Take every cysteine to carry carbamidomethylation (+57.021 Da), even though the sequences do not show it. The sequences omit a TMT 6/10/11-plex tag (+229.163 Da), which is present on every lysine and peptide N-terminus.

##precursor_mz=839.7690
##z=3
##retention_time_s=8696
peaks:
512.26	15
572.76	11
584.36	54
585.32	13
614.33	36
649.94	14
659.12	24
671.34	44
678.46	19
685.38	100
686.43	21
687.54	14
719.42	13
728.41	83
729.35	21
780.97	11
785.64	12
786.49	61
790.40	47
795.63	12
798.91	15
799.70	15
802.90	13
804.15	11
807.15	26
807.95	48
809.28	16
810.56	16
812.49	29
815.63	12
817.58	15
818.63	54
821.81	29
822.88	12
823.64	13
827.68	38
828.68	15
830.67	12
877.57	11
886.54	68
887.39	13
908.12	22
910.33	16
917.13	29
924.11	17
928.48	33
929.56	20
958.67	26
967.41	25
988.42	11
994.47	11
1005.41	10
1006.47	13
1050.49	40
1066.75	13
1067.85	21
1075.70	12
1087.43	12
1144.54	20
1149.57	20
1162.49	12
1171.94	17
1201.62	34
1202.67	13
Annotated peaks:
y5 584.36
y6 +S 671.34
y7 +G 728.41
y9 +TV 928.48
y10 +F 1075.70
y13^2 +PGS 659.12
y18^2 917.13
b4 614.33
b5 +A 685.38
b9 1144.54
b10 +G 1201.62
b14^2 795.63
b17^2 +TVG 924.11
b18^2 +S 967.41
b16-18^2 886.54
b11^2 or y13-18^2 649.94
b12^2 or y14-18^2 678.46
y5 M+1 585.32
b5 M+1 686.43
y7 M+1 729.35
b10 M+1 1202.67
Top hit: EALAAPM(ox)QSGPGSFTVGSPAQLR, firm, 99%
Mods: oxidation on M7
Chemical formula: C106[13C]4H178N29[15N]O35S
Monoisotopic mass: 2516.2896 Da
Error: -1.8 ppm
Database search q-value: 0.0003
Species: Mus musculus
Precursor neutral mass: 2516.285 Da
Residues the ladder does not order: E1-A4, P6-S9, P11-S13, T15-V16, P19-R23

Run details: The analysed material came from Mus musculus. Protease used: trypsin. Instrument: Orbitrap Fusion Lumos, CID. Fragment masses are of low resolution, good to about 0.5 m/z.